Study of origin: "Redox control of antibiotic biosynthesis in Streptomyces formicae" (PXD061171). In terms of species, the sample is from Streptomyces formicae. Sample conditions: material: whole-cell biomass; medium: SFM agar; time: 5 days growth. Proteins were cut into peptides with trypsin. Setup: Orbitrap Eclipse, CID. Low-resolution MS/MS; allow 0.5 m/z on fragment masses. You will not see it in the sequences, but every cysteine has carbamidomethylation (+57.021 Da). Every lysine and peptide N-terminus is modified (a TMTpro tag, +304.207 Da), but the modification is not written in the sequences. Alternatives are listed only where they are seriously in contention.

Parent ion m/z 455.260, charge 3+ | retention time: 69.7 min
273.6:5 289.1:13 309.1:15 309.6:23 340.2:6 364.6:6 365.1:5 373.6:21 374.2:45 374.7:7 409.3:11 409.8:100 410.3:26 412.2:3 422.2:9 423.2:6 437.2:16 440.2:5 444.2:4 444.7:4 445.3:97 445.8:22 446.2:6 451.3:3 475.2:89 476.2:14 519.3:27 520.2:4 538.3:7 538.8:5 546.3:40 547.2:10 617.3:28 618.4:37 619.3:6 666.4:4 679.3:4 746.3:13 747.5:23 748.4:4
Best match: TLVEAAWNR
Match probability: 99%
Molecular formula: C55[13C]7H99N15[15N]2O17; Share of listed intensity explained: 71%; Bonds covered: 6 of 8; Protein: Oxidoreductase, N-terminal:Oxidoreductase, C-terminal (KY5_0713, A0A291Q1X2); Residues: 113-121; Organism: Streptomyces formicae; Measured neutral mass: 1362.758 Da; Residues the ladder does not order: T1-L2, N8-R9
Assignments:
  273.6 y4(2+)
  289.1 y2
  309.1 y5(2+)
  373.6 y6(2+)
  409.8 b5(2+)
  445.3 b6(2+)
  475.2 y3
  476.2 y3+i
  519.3 b2
  520.2 b2+i
  538.3 b7(2+)
  546.3 y4
  547.2 y4+i
  617.3 y5
  618.4 b3
  619.3 b3+i
  746.3 y6
  747.5 b4
  748.4 b4+i